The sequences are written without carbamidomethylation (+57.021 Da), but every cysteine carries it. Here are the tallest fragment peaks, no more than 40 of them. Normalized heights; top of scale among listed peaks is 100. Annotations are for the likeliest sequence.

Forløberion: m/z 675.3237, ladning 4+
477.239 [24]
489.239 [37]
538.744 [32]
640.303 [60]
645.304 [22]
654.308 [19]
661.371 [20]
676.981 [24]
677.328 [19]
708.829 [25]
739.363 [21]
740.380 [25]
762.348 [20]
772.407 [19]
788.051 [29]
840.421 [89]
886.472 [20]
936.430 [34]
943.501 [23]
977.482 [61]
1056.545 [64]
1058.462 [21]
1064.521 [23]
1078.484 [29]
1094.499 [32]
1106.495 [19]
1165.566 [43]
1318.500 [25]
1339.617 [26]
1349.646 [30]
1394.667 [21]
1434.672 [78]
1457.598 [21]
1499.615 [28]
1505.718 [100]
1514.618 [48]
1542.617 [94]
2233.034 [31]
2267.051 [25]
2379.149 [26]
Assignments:
- y_4, 477.239
- y_8 2+, 489.239
- b_10-H2O 2+, 538.744
- y_5, 640.303
- y_11-NH3 2+, 645.304
- y_19 3+, 676.981
- y_13-H2O 2+, 708.829
- y_6, 739.363
- y_7, 840.421
- b_8, 936.430
- y_8, 977.482
- y_9, 1064.521
- b_10, 1094.499
- y_13, 1434.672
- y_14, 1505.718
- y_21, 2267.051
Ranking: {"GNFLTHHETGVAGANQSHTVYSQSR": "99%"}
Elemental formula: C114H172N38O39
Precursor mass error: +0.5 ppm
Matched intensity: 49%
Bonds covered: 12 of 24
Protein's organism: Mus musculus
Observed mass: 2697.266 Da
Stretches of unproven order: G1-L4, T5-H6, H7-E8, T9-G10, G13-Q16, S22-R25

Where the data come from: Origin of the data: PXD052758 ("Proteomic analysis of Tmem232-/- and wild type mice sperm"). The material is from Mus musculus. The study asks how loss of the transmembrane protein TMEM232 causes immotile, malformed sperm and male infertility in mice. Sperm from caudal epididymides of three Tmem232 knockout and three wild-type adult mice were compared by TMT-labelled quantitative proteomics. The sample was digested using trypsin. Measured on timsTOF Pro. The software merged each recognised isotope cluster into one peak at charge 1.